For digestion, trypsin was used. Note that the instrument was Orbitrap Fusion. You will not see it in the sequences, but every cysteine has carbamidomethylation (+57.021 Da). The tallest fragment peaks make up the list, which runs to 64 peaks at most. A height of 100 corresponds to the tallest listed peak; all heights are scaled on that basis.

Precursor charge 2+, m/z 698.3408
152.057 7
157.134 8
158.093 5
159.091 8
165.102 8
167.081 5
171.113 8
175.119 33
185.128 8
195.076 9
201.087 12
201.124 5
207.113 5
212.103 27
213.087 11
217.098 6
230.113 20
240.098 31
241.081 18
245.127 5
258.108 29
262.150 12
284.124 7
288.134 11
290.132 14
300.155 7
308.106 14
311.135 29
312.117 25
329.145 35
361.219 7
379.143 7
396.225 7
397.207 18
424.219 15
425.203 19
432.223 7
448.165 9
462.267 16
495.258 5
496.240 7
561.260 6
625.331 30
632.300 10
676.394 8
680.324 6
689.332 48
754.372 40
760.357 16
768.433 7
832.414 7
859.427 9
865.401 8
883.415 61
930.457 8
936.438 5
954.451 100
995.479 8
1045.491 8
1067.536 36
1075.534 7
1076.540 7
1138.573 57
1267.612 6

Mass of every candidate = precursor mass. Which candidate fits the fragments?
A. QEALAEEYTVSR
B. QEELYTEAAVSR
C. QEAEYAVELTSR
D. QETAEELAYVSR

Answer: A, QEALAEEYTVSR.

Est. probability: 0.99
Ions assigned: 175.119 is y1 | 262.150 is y2 | 361.219 is y3 | 462.267 is y4 | 625.331 is y5 | 754.372 is y6 | 883.415 is y7 | 954.451 is y8 | 1067.536 is y9 | 1138.573 is y10 | 1267.612 is y11 | 258.108 is b2 | 329.145 is b3 | 158.093 is y1-NH3 | 245.127 is y2-NH3 | 865.401 is y7-H2O | 936.438 is y8-H2O | 240.098 is b2-H2O | 241.081 is b2-NH3 | 311.135 is b3-H2O | 312.117 is b3-NH3 | 424.219 is b4-H2O | 425.203 is b4-NH3 | 495.258 is b5-H2O | 496.240 is b5-NH3 | 230.113 is a2 | 689.332 is parent-H2O++ | 157.134 is int AL-CO | 185.128 is int AL | 201.087 is int EA | 201.124 is int TV